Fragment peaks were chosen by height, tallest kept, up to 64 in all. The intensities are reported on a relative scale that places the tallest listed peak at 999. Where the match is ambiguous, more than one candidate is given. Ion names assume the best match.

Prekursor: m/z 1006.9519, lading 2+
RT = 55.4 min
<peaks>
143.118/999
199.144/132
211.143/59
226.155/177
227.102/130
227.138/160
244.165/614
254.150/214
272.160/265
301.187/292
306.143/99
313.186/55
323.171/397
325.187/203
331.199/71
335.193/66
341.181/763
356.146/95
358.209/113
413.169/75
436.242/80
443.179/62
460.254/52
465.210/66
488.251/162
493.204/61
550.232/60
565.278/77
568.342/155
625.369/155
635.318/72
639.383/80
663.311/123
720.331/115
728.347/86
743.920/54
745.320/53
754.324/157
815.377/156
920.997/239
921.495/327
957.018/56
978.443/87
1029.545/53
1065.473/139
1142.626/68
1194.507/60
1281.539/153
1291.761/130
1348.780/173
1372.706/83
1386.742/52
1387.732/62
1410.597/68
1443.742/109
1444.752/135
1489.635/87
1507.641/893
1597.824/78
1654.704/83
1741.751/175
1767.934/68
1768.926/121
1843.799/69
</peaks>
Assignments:
a1	143.118
y13	1507.641
b3-H2O	341.181
a2	244.165
b2	272.160
b2-H2O	254.150
y15	1741.751
b4-H2O	488.251
y13++	754.324
y7	815.377
y11	1281.539
y9	1065.473
int(PE)	227.102
y8	978.443
y13-H2O	1489.635
y6	728.347
y14	1654.704
y4	436.242
y5	565.278
a3	331.199
y12	1410.597
y3	335.193
int(PESE)	443.179
y10	1194.507
y13-H2O++	745.320
Rank 1: [Carbamidomethyl]-ITSFPESESYSYETSTK, 70%; else none of these, 30%
Precursor neutral mass: 2011.889 Da

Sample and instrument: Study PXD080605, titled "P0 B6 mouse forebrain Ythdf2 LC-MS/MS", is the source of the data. Sample from Mus musculus. Forebrain lysate co-immunoprecipitated with Ythdf2 antibody or IgG on Protein A/G Dynabeads; SDS-PAGE, in-gel reduction, alkylation and trypsin/Lys-C digestion; C18 cleanup; nanoLC (PepMap C18, 50 cm) on a Q Exactive Plus. Digest: trypsin. These are HCD spectra acquired on Q Exactive Plus.